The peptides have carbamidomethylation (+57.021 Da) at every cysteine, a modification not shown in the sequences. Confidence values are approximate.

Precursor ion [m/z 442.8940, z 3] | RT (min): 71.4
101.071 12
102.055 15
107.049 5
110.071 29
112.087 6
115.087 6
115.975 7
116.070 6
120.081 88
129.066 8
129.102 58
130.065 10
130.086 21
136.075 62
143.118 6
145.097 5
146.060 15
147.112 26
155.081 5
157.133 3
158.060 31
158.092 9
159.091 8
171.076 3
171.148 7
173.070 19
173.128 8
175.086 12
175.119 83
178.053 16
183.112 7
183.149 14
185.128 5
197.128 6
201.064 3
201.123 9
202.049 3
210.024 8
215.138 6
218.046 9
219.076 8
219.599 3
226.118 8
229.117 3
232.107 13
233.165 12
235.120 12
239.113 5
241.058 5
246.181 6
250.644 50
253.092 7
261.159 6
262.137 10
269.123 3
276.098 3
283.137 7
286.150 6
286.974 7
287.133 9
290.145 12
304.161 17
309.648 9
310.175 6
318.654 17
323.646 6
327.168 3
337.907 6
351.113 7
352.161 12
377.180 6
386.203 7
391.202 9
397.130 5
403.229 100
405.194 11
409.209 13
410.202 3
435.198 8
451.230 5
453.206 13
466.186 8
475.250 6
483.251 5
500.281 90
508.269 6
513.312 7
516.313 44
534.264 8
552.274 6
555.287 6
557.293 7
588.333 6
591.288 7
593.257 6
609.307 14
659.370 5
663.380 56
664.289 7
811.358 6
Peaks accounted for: y1 (175.119) | y2 (304.161) | y3 (403.229) | y4 (516.313) | y5 (663.380) | y10^3+ (409.209) | b5 (593.257) | b6 (664.289) | b7 (811.358) | y1-NH3 (158.092) | y2-H2O (286.150) | y2-NH3 (287.133) | y3-NH3 (386.203) | b3-H2O (327.168) | b6-H2O^2+ (323.646) | E immonium (102.055) | R-NH3 immonium (112.087) | F immonium (120.081)
Candidates:
#1 TDKM(ox)TAFIVER (prob. 0.99)
Calculated monoisotopic mass: 1325.6649 Da; Error: -3.6 ppm; Share of listed intensity explained: 34%; Protein: Complex I assembly factor ACAD9, mitochondrial (Acad9, Q8JZN5); Protein's organism: Mus musculus; Measured neutral mass: 1325.660 Da

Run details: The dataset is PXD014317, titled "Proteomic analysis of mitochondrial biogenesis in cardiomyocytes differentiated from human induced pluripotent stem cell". Species in the dataset: Homo sapiens and Mus musculus. Sample conditions: material: heart; time: adult (90 days); extract: mitochondria-enriched protein extract. The proteins were cleaved with trypsin. These spectra were measured on Q Exactive.